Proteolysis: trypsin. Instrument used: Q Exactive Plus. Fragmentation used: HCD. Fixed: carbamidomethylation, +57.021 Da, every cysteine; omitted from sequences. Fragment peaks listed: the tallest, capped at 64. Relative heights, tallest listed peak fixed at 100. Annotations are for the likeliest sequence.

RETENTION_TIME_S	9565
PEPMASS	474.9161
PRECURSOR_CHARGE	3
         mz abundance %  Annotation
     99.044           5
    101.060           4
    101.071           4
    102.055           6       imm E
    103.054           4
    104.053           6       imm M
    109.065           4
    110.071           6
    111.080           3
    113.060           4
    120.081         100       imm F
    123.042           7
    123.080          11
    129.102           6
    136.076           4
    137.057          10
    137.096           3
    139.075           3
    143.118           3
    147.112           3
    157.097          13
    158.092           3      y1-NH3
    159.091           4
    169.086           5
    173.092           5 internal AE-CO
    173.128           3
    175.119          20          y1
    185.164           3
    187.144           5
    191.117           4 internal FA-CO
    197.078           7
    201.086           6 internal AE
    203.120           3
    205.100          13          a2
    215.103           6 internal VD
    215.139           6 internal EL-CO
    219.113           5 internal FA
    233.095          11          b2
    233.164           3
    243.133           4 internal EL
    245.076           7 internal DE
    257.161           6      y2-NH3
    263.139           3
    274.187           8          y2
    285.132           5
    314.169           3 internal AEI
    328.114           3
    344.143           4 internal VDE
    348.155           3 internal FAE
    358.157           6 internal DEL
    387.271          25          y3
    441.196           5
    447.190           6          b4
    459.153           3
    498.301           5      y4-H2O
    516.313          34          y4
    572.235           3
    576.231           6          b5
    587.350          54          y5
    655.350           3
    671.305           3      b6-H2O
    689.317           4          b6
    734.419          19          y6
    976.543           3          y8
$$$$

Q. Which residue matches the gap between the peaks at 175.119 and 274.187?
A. Spacing 99.068 -> valine (V), residue mass 99.068.

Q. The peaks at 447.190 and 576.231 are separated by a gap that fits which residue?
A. The residue mass of glutamate (E) is 129.043, which matches the gap of 129.041.

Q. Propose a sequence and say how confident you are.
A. TMVDELFAEIVR
Confidence in the match: 99%

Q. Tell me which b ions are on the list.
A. b2, b4, b5 and b6.

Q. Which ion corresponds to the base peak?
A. The peak at m/z 120.081 is imm F: the immonium ion of phenylalanine.

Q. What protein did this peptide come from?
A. Ras-related protein Rap-2a (Rap2a, Q80ZJ1), residues 151 to 162.